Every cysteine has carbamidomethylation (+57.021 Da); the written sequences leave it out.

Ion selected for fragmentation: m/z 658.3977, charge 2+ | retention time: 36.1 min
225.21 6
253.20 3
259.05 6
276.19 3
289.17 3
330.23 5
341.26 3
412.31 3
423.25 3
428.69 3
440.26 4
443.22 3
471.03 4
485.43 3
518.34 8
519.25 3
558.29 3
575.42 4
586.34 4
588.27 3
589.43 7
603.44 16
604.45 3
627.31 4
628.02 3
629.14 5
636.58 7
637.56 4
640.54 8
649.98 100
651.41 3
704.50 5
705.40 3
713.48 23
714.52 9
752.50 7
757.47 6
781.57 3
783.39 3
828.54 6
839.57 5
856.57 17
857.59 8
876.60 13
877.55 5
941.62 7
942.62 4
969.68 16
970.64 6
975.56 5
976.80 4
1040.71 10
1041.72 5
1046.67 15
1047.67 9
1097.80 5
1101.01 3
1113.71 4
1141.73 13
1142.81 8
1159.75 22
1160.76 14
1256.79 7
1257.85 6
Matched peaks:
mz,ion
713.48,y(7)
1159.75,y(11)
856.57,b(8)
603.44,b(5)
969.68,b(9)
1046.67,y(10)
1160.76,y(11) M+1
1141.73,b(11)
876.60,y(8)
1040.71,b(10)
714.52,y(7) M+1
1047.67,y(10) M+1
1142.81,b(11) M+1
857.59,b(8) M+1
941.62,a(9)
970.64,b(9) M+1
757.47,b(7)
828.54,a(8)
839.57,b(8)-NH3
975.56,y(9)
1041.72,b(10) M+1
330.23,y(3)-NH3
877.55,y(8) M+1
575.42,a(5)
586.34,b(5)-NH3
1113.71,a(11)
440.26,b(4)
604.45,b(5) M+1
341.26,b(3)
423.25,b(4)-NH3
443.22,y(4)-NH3
412.31,a(4)
276.19,y(2)
253.20,b(2)-NH3
Proposed peptide: RLAVYPGVIATR
Posterior probability: 99%
Other candidates: n/a
Mods: none; Formula: C60H102N18O15; Calculated mass: 1314.7772 Da; Mass error: +2.8 ppm; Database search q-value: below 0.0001; Species: Cutibacterium granulosum; Neutral mass: 1314.781 Da; Stretches of unproven order: P6-G7

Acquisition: The biological material was derived from Cutibacterium granulosum DSM 20700. The proteins underwent trypsin digestion. Peptides were fragmented with CID and the spectra were recorded on Orbitrap Fusion Lumos. Fragment masses are of low resolution, good to about 0.5 m/z.